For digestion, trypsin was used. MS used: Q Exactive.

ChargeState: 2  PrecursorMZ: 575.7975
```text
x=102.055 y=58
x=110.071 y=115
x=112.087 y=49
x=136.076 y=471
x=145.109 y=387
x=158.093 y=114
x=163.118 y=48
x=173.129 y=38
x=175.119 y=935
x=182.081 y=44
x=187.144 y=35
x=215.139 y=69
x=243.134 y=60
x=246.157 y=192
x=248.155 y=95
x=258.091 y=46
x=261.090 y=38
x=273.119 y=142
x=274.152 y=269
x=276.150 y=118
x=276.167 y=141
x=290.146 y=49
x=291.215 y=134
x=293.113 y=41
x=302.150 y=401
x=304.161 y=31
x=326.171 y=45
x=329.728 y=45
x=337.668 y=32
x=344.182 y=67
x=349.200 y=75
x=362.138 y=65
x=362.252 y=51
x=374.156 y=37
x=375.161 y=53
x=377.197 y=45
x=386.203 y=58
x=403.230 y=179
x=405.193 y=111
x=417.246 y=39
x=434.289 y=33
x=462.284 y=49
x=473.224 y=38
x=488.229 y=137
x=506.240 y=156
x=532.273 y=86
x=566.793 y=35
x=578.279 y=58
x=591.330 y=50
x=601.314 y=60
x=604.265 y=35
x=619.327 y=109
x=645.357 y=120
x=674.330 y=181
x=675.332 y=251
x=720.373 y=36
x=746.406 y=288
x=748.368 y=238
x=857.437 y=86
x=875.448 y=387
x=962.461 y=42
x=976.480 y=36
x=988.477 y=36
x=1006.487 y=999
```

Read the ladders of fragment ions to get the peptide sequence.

For the precursor at m/z 575.7975 in charge state 2+, the neutral mass is 1149.580 Da.

y fragments, read from the C-terminus, starting with one water and one proton (19.018):
y1 175.119: +156.101 = R
y2 290.146: +115.027 = D
y3 403.230: +113.084 = L/I
y4 532.273: +129.043 = E
y5 645.357: +113.084 = L/I
y6 746.406: +101.049 = T
y7 875.448: +129.042 = E
Last y ion to MH+: 275.14 = M with the terminal +144.10

From the N-terminus, the b series, with one proton (1.007) as its origin:
b1 276.150: +275.143 = M with the terminal +144.10
b2 405.193: +129.043 = E
b3 506.240: +101.047 = T
b4 619.327: +113.087 = L/I
b5 748.368: +129.041 = E
b7 976.480: +228.112 = a gap that may be D + L/I, or E + V, or M + P (this step gives no order)
Whole peptide (MH+, less water) minus the last b ion: 156.10 = R

Peptide: (itraq4)-METLEIDR | calculated mass: 1149.582 Da. The steps do not tell L from I, so the letters chosen there are not shown by the ladders.

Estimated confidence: almost certain, 99%
Identified fragments: {"175.119": "y1", "290.146": "y2", "403.230": "y3", "532.273": "y4", "645.357": "y5", "746.406": "y6", "875.448": "y7", "276.150": "b1", "405.193": "b2", "506.240": "b3", "619.327": "b4", "748.368": "b5", "976.480": "b7", "158.093": "y1-NH3", "273.119": "y2-NH3", "386.203": "y3-NH3", "857.437": "y7-H2O", "488.229": "b3-H2O", "601.314": "b4-H2O", "248.155": "a1", "377.197": "a2", "591.330": "a4", "720.373": "a5", "566.793": "prec-H2O²⁺", "187.144": "internal TL-CO", "215.139": "internal TL", "243.134": "internal LE", "326.171": "internal ETL-H2O", "344.182": "internal ETL", "473.224": "internal ETLE", "102.055": "imm E", "112.087": "imm R-NH3", "145.109": "intact tag"}